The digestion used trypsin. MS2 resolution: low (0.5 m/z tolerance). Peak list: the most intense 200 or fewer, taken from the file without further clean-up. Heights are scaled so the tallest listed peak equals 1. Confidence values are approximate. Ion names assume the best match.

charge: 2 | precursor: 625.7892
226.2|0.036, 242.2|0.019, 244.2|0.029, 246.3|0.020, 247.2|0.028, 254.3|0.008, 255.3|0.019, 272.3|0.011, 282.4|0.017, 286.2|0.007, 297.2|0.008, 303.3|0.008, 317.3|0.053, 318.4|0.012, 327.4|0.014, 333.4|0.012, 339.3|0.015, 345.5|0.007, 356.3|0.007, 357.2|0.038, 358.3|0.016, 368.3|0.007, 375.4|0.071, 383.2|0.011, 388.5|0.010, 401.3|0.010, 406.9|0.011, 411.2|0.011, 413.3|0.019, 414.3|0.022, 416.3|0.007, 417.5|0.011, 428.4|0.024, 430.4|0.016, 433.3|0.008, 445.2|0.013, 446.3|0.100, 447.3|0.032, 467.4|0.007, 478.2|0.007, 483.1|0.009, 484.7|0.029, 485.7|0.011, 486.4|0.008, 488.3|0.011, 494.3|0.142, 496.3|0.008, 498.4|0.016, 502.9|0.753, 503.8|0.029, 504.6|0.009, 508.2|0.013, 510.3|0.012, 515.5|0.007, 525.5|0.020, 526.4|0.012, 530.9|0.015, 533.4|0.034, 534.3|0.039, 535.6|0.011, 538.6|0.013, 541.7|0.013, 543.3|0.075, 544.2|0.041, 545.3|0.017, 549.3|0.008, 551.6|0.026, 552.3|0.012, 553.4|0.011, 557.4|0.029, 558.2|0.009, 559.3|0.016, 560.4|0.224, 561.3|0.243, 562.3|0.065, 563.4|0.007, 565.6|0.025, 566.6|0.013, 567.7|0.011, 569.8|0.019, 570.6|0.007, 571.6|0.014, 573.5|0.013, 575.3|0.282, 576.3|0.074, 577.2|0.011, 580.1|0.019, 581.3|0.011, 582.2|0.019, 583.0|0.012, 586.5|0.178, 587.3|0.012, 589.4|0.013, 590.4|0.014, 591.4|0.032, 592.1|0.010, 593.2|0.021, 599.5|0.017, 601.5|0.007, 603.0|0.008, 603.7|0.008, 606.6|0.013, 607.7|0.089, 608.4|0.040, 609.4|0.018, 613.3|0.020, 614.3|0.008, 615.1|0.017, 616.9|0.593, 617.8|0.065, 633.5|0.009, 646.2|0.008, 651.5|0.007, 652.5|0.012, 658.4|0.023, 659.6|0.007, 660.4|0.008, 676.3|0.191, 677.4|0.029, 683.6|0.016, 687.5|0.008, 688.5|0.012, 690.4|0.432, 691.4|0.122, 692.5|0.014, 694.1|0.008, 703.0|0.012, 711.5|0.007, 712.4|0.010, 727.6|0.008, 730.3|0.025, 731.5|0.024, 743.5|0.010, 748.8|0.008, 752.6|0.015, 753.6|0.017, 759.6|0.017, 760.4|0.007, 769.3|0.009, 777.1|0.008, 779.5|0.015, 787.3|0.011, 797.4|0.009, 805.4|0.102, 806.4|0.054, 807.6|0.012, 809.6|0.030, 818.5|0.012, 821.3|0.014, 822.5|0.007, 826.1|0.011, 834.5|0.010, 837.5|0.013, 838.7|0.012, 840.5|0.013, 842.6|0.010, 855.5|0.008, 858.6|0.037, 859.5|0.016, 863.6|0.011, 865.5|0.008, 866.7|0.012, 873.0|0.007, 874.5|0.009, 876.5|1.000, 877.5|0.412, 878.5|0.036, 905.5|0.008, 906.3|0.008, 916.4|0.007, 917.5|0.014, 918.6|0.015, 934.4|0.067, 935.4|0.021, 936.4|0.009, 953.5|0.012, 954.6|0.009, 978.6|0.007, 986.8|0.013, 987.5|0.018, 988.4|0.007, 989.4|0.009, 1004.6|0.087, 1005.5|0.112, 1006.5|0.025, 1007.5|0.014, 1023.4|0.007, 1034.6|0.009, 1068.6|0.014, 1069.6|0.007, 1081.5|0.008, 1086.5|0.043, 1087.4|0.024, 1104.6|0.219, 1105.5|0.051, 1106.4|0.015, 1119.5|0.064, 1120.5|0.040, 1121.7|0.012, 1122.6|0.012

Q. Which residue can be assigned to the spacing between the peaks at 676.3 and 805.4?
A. Delta = 129.1; match: glutamate (E) (residue mass 129.0).

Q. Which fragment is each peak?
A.
mz,ion
246.3,y2
317.3,y3
446.3,y4
575.3,y5
690.4,y6
876.5,y7
1004.6,y8
502.9,y8 2+
1119.5,y9
560.4,y9 2+
247.2,b2
375.4,b3
561.3,b4
676.3,b5
805.4,b6
934.4,b7
1005.5,b8
1104.6,b9
428.4,y4-H2O
557.4,y5-H2O
357.2,b3-H2O
543.3,b4-H2O
658.4,b5-H2O
1086.5,b9-H2O
616.9,precursor-H2O 2+
447.3,y4 isotope
558.2,y5-H2O isotope
562.3,b4 isotope
576.3,y5 isotope
659.6,b5-H2O isotope
677.4,b5 isotope
691.4,y6 isotope
806.4,b6 isotope
877.5,y7 isotope
935.4,b7 isotope
1006.5,b8 isotope
1105.5,b9 isotope
1120.5,y9 isotope

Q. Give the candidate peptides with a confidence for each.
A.
#1 MDKWDEEAVK - 0.99

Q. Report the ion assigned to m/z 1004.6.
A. The annotation at m/z 1004.6 is y8, which stands for the last 8 residues (KWDEEAVK), charge 1+.

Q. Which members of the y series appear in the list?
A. y2, y3, y4, y5, y6, y7, y8 and y9.

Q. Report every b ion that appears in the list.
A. b2, b3, b4, b5, b6, b7, b8 and b9.